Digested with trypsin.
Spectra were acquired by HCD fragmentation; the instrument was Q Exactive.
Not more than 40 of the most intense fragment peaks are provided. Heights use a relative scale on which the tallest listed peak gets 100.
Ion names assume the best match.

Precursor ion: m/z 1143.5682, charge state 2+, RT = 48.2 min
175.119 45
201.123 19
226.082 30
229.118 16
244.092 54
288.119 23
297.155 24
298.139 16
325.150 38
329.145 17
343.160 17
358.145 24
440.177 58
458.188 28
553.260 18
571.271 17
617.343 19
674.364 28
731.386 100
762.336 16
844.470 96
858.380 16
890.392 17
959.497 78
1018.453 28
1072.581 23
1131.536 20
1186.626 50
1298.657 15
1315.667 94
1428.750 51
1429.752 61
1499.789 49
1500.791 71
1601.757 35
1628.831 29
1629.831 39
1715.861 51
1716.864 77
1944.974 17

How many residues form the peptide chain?
21 residues in total.

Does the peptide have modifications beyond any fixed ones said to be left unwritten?
No, nothing to report.

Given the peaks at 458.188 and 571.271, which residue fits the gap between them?
gap=113.083; residue=leucine or isoleucine (L/I); residue mass=113.084

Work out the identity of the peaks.
175.12 y1, 617.34 y5, 674.36 y6, 731.39 y7, 844.47 y8, 959.50 y9, 1072.58 y10, 1186.63 y11, 1315.67 y12, 1428.75 y13, 1499.79 y14, 1628.83 y15, 1715.86 y16, 244.09 b2, 343.16 b3, 458.19 b4, 571.27 b5, 858.38 b8, 226.08 b2-H2O, 325.15 b3-H2O, 440.18 b4-H2O, 553.26 b5-H2O, 201.12 LS internal, 229.12 DL internal, 288.12 SEA internal, 329.15 NVD internal, 1429.75 y13 13C, 1500.79 y14 13C, 1629.83 y15 13C, 1716.86 y16 13C

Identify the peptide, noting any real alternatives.
#1 ENVDLSEAIENIDIGGPTMIR - confident

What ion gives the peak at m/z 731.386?
The annotation at m/z 731.386 is y7, which stands for the last 7 residues (GGPTMIR), charge 1+.

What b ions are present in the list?
b2, b3, b4, b5 and b8.

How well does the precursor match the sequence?
The theoretical value, m/z 1143.5677, yields a relative error of +0.4 ppm.